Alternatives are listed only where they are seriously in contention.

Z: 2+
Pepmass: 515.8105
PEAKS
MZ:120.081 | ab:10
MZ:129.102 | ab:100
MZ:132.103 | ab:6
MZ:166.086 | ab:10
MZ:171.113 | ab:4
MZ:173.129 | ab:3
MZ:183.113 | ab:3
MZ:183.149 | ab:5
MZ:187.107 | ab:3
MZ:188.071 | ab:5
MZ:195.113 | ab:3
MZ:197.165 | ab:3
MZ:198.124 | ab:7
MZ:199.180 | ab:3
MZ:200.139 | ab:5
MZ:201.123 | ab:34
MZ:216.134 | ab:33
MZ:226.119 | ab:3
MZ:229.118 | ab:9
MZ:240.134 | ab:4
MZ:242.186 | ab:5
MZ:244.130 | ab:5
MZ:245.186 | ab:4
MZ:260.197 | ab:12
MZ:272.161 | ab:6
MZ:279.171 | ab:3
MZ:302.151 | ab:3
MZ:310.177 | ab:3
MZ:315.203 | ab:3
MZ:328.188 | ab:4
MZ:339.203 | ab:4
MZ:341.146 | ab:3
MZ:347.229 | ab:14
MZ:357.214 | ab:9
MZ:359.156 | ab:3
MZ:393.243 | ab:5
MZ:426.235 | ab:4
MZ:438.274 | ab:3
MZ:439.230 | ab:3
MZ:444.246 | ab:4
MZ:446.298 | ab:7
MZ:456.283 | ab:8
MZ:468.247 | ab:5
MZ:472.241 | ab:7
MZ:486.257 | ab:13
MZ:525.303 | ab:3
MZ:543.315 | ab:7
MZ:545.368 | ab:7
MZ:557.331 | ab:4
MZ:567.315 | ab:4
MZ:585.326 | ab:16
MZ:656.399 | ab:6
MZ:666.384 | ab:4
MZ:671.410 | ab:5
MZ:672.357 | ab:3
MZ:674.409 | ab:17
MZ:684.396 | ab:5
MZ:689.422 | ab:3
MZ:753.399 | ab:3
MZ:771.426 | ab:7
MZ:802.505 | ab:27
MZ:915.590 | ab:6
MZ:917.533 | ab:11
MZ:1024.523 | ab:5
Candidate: DLKEVVSKL (prob. 0.99)
Molecular formula: C46H83N11O15
Precursor error: -0.5 ppm
Intensity explained: 54%
Bond coverage: 8 of 8
Observed mass: 1029.606 Da
Marked peaks:
m/z 132.103: y1
m/z 187.107: int VS
m/z 198.124: int SK-H2O
m/z 201.123: a2
m/z 216.134: int SK
m/z 229.118: b2
m/z 242.186: y2-H2O
m/z 260.197: y2
m/z 310.177: int EVV-H2O
m/z 315.203: int VSK
m/z 328.188: int EVV
m/z 339.203: b3-H2O
m/z 347.229: y3
m/z 357.214: b3
m/z 393.243: y7-NH3^2+
m/z 446.298: y4
m/z 456.283: int KEVV
m/z 468.247: b4-H2O
m/z 486.257: b4
m/z 545.368: y5
m/z 557.331: a5
m/z 567.315: b5-H2O
m/z 585.326: b5
m/z 656.399: y6-H2O
m/z 666.384: b6-H2O
m/z 674.409: y6
m/z 684.396: b6
m/z 771.426: b7
m/z 802.505: y7
m/z 915.590: y8

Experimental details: Sample source (organism): Caenorhabditis elegans. Cleavage enzyme: chymotrypsin.